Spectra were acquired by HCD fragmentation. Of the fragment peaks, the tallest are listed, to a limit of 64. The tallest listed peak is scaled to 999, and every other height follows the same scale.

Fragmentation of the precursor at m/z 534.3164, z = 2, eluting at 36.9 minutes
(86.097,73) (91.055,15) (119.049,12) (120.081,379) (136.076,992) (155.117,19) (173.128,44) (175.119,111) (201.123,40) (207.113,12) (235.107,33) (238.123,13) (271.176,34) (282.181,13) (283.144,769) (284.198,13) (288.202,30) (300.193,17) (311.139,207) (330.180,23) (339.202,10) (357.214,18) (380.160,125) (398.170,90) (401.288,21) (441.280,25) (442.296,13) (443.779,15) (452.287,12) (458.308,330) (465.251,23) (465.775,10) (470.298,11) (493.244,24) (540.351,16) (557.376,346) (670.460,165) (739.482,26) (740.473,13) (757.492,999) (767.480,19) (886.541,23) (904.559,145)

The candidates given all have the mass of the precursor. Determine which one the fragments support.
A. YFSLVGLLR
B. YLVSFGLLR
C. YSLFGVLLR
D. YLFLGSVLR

A.

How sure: confident
Peak annotations:
86.097 imm L/I
120.081 imm F
136.076 imm Y
173.128 internal-SL-CO
175.119 y1
201.123 internal-SL
207.113 internal-FS-CO
235.107 internal-FS
271.176 y2-NH3
282.181 internal-SLV-H2O
283.144 a2
284.198 internal-GLL
288.202 y2
300.193 internal-SLV
311.139 b2
357.214 internal-SLVG
380.160 b3-H2O
398.170 b3
401.288 y3
441.280 y4-NH3
443.779 y8-H2O 2+
458.308 y4
493.244 b4-H2O
540.351 y5-NH3
557.376 y5
670.460 y6
739.482 y7-H2O
740.473 y7-NH3
757.492 y7
886.541 y8-H2O
904.559 y8